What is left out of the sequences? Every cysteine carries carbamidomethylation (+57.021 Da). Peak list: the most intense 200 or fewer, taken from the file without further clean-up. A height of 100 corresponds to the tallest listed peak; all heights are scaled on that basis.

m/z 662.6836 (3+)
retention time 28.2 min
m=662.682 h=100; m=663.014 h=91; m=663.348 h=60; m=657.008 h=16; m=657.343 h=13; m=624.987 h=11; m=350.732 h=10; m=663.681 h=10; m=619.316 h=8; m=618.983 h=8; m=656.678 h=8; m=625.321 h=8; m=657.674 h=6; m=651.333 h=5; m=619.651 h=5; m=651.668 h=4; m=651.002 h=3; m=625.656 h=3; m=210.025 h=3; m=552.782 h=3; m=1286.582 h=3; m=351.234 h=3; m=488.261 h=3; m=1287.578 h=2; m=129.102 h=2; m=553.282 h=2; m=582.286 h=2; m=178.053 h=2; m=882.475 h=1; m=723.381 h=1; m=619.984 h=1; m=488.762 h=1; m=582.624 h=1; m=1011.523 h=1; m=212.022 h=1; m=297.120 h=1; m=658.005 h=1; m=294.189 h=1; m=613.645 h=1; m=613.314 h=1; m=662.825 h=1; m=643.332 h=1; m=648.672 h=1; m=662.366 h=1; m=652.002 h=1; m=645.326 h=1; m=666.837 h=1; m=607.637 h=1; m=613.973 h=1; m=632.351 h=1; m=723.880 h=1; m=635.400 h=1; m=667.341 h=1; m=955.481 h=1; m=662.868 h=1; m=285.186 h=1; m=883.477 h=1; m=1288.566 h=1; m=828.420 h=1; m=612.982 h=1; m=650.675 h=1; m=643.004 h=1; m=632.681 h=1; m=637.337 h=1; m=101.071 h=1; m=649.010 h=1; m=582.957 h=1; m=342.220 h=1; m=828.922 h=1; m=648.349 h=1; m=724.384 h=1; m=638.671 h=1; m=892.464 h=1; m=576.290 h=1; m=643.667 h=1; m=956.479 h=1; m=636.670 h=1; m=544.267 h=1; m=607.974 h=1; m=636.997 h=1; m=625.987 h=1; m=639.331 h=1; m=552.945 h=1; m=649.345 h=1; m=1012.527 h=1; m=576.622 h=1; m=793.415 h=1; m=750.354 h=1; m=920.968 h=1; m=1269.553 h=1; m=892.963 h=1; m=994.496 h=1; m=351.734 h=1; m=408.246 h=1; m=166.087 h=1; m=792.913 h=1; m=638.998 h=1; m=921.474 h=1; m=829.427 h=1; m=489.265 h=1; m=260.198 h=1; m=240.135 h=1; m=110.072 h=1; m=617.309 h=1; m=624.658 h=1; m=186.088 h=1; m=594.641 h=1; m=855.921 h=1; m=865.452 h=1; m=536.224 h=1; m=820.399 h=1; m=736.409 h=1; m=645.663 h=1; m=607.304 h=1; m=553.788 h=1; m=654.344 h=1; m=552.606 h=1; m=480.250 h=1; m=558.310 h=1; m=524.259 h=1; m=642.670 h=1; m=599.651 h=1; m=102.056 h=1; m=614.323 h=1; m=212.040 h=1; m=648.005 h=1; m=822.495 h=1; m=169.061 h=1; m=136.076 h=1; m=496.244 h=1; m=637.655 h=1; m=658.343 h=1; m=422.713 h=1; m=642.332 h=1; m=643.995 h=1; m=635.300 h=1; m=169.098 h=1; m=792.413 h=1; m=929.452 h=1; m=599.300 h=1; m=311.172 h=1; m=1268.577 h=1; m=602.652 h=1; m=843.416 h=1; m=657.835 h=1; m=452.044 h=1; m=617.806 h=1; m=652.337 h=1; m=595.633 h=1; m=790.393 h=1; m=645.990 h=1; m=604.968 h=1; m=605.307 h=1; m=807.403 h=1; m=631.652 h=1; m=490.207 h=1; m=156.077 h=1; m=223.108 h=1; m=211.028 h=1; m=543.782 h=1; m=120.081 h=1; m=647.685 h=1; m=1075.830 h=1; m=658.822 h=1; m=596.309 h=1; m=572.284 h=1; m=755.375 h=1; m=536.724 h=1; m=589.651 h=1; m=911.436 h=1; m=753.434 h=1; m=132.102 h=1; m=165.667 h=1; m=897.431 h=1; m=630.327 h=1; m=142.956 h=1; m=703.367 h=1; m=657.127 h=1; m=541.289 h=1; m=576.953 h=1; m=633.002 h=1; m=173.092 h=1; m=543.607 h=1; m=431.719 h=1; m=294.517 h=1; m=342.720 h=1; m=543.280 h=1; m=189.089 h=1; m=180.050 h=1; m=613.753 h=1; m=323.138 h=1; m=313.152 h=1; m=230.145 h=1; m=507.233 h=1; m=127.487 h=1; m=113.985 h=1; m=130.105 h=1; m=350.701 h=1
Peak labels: 132.102 (y1) | 260.198 (y2) | 350.732 (y6++) | 408.246 (y7++) | 488.261 (y8++) | 552.782 (y9++) | 617.309 (y10++) | 666.837 (y11++) | 723.381 (y12++) | 186.088 (b2) | 541.289 (b5) | 753.434 (b7) | 882.475 (b8) | 1011.523 (b9) | 1286.582 (b11) | 750.354 (b13++) | 342.220 (y6-NH3++) | 543.782 (y9-H2O++) | 544.267 (y9-NH3++) | 657.835 (y11-H2O++) | 792.913 (y13-NH3++) | 892.464 (y15-NH3++) | 169.061 (b2-NH3) | 297.120 (b3-NH3) | 524.259 (b5-NH3) | 736.409 (b7-NH3) | 865.452 (b8-NH3) | 994.496 (b9-NH3) | 1268.577 (b11-H2O) | 1269.553 (b11-NH3) | 101.071 (a1) | 656.678 (precursor-H2O+++) | 657.008 (precursor-NH3+++) | 662.682 (precursor+++) | 102.056 (imm. E) | 342.720 (y6-NH3++ isotope) | 351.234 (y6++ isotope) | 351.734 (y6++ 2nd isotope) | 488.762 (y8++ isotope) | 489.265 (y8++ 2nd isotope) | 553.282 (y9++ isotope) | 553.788 (y9++ 2nd isotope) | 617.806 (y10++ isotope) | 657.343 (precursor-NH3+++ isotope) | 657.674 (precursor-NH3+++ 2nd isotope) | 658.005 (precursor-NH3+++ 3rd isotope) | 658.343 (y11-H2O++ isotope) | 663.014 (precursor+++ isotope) | 663.348 (precursor+++ 2nd isotope) | 663.681 (precursor+++ 3rd isotope) | 667.341 (y11++ isotope) | 723.880 (y12++ isotope) | 724.384 (y12++ 2nd isotope) | 793.415 (y13-NH3++ isotope) | 883.477 (b8 isotope) | 892.963 (y15-NH3++ isotope) | 1012.527 (b9 isotope) | 1287.578 (b11 isotope)
Leading candidate: QGQARLVEECN[Deamidated]GRRAKL, 99%
PTMs: deamidation on N11
Formula: C80H140N30O27S
Theoretical neutral mass: 1985.0225 Da
Precursor error: +3.3 ppm
Matched intensity: 76%
Bonds covered: 11 of 16
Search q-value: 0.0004
Species: Homo sapiens
Neutral mass: 1985.029 Da

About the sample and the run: The sample was obtained from Homo sapiens. Proteolysis was carried out with chymotrypsin. The fragmentation method was HCD, and the measurements were made on Q Exactive Plus.